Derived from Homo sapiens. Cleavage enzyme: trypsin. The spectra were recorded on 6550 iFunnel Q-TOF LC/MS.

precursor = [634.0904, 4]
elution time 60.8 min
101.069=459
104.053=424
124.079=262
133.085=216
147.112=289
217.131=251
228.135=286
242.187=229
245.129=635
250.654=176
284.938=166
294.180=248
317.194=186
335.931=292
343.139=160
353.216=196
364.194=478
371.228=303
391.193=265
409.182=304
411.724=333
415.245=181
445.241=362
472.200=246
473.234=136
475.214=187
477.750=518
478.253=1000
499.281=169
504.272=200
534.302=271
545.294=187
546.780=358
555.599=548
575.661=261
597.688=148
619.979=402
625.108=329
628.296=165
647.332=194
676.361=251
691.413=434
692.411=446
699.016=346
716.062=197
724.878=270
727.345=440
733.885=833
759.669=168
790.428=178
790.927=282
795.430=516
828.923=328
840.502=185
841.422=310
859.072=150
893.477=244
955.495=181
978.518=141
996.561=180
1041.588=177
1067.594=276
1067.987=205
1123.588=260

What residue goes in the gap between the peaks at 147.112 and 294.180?
The spacing of 147.068 matches phenylalanine (F), whose residue mass is 147.068.

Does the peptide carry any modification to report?
No, there is none to report.

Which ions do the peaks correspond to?
101.07: imm(Q); 104.05: imm(M); 147.11: y1; 242.19: b2; 294.18: y2; 353.22: b3-H2O; 364.19: b6²⁺; 371.23: b3; 391.19: y3-NH3; 411.72: y7²⁺; 477.75: b8²⁺; 499.28: b4; 504.27: y4-NH3; 534.30: b9²⁺; 676.36: y12-H2O²⁺; 691.41: y6; 724.88: y13-H2O²⁺; 733.89: y13²⁺; 790.43: y14²⁺; 790.93: y14²⁺+i; 841.42: b7; 893.48: y8; 1067.59: b9; 1123.59: y10

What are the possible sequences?
KLEQPMNLIPFVETAMGLLNFK
Confidence in the match: near certain, 99%
Other possibilities: none in contention

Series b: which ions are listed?
b2, b3, b4, b6, b7, b8 and b9.

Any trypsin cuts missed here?
Yes: after K1 (1 in all).

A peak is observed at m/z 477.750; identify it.
m/z 477.750 is due to b8²⁺, that is, the first 8 residues (KLEQPMNL), charge 2+.